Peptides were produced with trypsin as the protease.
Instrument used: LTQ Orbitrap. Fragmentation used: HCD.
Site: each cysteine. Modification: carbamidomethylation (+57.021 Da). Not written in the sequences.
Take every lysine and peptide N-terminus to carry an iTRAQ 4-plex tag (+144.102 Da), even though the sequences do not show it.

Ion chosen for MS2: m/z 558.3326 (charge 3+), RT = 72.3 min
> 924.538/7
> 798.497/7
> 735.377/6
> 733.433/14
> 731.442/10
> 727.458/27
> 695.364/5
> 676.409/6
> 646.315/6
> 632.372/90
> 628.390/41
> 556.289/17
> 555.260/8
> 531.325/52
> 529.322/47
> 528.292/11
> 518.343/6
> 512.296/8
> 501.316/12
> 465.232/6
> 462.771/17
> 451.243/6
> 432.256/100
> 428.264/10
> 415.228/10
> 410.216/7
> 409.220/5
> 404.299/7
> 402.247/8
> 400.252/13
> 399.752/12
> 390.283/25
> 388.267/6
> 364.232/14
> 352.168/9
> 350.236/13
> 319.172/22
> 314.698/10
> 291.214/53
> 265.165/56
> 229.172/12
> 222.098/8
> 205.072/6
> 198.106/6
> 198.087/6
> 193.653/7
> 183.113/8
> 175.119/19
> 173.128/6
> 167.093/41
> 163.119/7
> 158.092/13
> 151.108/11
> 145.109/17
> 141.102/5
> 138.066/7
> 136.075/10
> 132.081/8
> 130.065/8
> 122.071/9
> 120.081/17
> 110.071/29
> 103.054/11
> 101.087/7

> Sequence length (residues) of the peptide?
15 residues long.

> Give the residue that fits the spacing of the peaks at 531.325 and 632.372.
Observed 101.047, residue mass 101.048, matched to threonine (T).

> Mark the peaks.
* 432.256 = y4
* 632.372 = y6
* 265.165 = b3^2
* 531.325 = y5
* 529.322 = b3
* 628.390 = b4
* 727.458 = b5
* 319.172 = y3
* 175.119 = y1
* 462.771 = b8-H2O^2
* 145.109 = whole tag
* 364.232 = b5^2
* 158.092 = y1-NH3
* 400.252 = b6^2 M+1
* 399.752 = b6^2
* 151.108 = b1^2
* 428.264 = b7^2
* 731.442 = y7
* 314.698 = b4^2
* 415.228 = y4-NH3
* 512.296 = b3-NH3
* 798.497 = b6
* 924.538 = b8-H2O

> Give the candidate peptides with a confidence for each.
RLDVVAGSVTVLSGR, confident

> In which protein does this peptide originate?
EMILIN-1 (EMILIN1, Q9Y6C2), residues 368 to 382.

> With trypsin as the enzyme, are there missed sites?
Number missed: 1, directly after R1.

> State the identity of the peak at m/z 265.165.
The peak at m/z 265.165 belongs to b3^2, i.e. the first 3 residues (RLD), charge 2+.